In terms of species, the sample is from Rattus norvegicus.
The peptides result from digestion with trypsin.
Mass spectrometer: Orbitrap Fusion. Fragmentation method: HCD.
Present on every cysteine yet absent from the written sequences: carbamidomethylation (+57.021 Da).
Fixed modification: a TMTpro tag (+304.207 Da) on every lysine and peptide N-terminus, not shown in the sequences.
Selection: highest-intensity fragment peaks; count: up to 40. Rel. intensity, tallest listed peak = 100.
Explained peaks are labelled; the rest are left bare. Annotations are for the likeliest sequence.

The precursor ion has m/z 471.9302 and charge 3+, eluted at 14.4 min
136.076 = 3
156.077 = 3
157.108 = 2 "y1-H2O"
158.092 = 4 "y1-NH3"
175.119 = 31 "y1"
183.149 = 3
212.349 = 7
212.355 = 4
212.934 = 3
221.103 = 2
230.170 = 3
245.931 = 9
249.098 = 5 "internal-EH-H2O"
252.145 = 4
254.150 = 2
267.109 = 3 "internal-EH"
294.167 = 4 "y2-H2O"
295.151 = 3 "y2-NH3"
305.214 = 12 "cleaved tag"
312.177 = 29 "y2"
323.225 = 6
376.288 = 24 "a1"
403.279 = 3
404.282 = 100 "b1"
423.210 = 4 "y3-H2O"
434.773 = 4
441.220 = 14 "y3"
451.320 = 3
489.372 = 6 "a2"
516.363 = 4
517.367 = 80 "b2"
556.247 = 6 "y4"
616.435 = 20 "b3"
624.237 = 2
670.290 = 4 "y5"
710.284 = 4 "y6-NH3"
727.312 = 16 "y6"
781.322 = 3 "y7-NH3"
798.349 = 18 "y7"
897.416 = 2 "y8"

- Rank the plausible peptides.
  VIVAGNDEHR (prob. 99%)

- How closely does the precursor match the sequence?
  The m/z calculates to 471.9305, so the error is -0.6 ppm.

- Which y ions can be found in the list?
  y1, y2, y3, y4, y5, y6, y7 and y8.

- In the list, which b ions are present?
  b1, b2 and b3.

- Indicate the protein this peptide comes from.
  Polyprenol dehydrogenase (Dhrsx, A0A8J8YGQ6), residues 68 to 77; the same sequence is also encoded elsewhere (other genes: 1).